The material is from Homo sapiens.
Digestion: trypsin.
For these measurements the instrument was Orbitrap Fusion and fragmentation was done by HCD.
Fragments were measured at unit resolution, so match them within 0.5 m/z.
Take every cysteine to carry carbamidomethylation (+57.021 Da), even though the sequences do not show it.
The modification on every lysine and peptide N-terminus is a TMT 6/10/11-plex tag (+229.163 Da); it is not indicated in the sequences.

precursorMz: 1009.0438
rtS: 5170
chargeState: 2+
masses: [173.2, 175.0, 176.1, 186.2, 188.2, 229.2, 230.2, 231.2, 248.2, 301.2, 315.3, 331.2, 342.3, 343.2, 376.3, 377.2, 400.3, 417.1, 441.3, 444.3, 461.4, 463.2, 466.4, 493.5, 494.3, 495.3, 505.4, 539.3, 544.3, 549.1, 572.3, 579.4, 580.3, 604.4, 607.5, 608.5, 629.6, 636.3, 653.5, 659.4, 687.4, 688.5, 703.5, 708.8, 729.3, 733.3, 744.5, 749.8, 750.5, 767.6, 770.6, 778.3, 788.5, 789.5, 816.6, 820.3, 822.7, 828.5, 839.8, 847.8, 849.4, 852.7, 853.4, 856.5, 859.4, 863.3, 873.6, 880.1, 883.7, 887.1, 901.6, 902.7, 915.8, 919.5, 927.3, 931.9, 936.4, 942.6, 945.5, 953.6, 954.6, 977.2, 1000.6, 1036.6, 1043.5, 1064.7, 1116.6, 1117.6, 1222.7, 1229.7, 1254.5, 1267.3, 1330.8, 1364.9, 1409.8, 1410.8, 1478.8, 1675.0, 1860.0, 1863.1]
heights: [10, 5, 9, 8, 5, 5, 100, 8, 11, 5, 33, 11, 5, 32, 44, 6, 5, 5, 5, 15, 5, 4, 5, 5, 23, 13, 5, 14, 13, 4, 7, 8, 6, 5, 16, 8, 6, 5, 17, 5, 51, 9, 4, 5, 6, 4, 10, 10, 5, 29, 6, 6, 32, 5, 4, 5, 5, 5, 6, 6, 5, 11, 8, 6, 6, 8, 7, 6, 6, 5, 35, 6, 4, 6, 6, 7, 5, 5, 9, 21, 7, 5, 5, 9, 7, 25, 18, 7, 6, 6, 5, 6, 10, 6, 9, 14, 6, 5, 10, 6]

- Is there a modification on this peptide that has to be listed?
  Modifications to report: none.

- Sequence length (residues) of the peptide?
  A total of 12 residues.

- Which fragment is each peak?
  y1 at 376.3; y2 at 539.3; y3 at 653.5; y4 at 767.6; y5 at 953.6; y6 at 1116.6; y7 at 1229.7; y8 at 1330.8; y11 at 1675.0; b1 at 343.2; b2 at 444.3; b3 at 572.3; b4 at 687.4; b5 at 788.5; b6 at 901.6; b7 at 1064.7; b9 at 1364.9; b10 at 1478.8; y3-17 at 636.3; y4-17 at 750.5; b5-18 at 770.6; b6-18 at 883.7; a1 at 315.3; a3 at 544.3; a4 at 659.4; a6 at 873.6; a7 at 1036.6; a8 at 1222.7; y1 13C at 377.2; b4 13C at 688.5; b5 13C at 789.5; b6 13C at 902.7; y5 13C at 954.6; y6 13C at 1117.6

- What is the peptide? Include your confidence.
  ITQDTLYWNNYK
Probability correct: 0.99

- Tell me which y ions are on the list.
  y1, y2, y3, y4, y5, y6, y7, y8 and y11.

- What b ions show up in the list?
  b1, b2, b3, b4, b5, b6, b7, b9 and b10.